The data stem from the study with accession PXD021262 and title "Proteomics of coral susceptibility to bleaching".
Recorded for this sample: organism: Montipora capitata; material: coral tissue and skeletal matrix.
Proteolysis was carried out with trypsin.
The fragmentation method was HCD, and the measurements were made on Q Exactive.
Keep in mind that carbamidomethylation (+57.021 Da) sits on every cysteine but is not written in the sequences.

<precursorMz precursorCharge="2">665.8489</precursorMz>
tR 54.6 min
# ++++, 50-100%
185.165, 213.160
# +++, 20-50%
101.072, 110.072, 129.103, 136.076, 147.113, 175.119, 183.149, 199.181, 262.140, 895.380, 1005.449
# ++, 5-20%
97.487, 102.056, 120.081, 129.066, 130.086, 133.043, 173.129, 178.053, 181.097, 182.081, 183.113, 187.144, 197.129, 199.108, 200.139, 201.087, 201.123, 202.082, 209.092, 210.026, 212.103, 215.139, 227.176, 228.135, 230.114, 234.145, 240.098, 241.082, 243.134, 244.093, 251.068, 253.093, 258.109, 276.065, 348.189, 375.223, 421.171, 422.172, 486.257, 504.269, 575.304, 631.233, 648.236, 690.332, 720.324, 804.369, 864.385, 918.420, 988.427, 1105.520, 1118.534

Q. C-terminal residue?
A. Lysine, K.

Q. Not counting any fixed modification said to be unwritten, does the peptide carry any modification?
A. No reportable modification.

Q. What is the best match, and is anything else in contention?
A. VLISNNDAELDK - 99%

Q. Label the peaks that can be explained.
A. 147.113 [y1+]; 262.140 [y2+]; 375.223 [y3+]; 504.269 [y4+]; 575.304 [y5+]; 690.332 [y6+]; 804.369 [y7+]; 918.420 [y8+]; 1005.449 [y9+]; 1118.534 [y10+]; 213.160 [b2+]; 129.103 [y1-H2O+]; 130.086 [y1-NH3+]; 486.257 [y4-H2O+]; 988.427 [y9-NH3+]; 185.165 [a2+]; 102.056 [immonium E]